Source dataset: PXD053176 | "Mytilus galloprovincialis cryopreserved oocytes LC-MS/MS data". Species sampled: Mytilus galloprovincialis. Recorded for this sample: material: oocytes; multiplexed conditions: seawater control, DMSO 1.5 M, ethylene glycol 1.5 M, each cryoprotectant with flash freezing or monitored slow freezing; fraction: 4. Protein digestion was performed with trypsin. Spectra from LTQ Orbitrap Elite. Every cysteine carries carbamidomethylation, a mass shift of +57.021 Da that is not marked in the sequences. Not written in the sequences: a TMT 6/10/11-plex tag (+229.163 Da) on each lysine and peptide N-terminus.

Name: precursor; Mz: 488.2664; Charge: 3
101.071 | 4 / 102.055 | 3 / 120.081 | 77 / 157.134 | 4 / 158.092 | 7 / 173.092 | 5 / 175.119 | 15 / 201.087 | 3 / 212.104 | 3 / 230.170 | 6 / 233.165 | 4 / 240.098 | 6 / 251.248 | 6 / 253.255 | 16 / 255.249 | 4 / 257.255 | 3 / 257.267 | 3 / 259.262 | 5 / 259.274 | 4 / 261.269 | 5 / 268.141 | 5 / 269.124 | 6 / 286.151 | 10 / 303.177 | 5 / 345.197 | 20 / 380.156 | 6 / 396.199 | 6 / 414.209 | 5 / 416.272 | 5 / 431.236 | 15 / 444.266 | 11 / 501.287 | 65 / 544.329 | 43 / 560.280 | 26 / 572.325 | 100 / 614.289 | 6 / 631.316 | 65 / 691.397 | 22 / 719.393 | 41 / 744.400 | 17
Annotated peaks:
101.071: imm. Q
102.055: imm. E
120.081: imm. F
158.092: y1-NH3
173.092: int. AE-CO
175.119: y1
201.087: int. AE
230.170: tag ion
286.151: y2-NH3
303.177: y2
345.197: b1
414.209: y3-NH3
416.272: a2
431.236: y3
444.266: b2
501.287: b3
544.329: a4
560.280: y4
572.325: b4
614.289: y5-NH3
631.316: y5
691.397: a5
719.393: b5
744.400: y6
Best hit: DVGAFLAEQQR
Assignment confidence: 99%
PTMs: only the fixed ones
Molecular formula: C61[13C]4H104N17[15N]O20
Calculated monoisotopic mass: 1461.7779 Da
Share of listed intensity explained: 87%
Protein: 26S proteasome non-ATPase regulatory subunit 13 (MGAL_10B048711, A0A8B6FUG8)
Residues: 4-14
Organism: Mytilus galloprovincialis
Neutral mass: 1461.777 Da
Order not fixed by the main ion series: none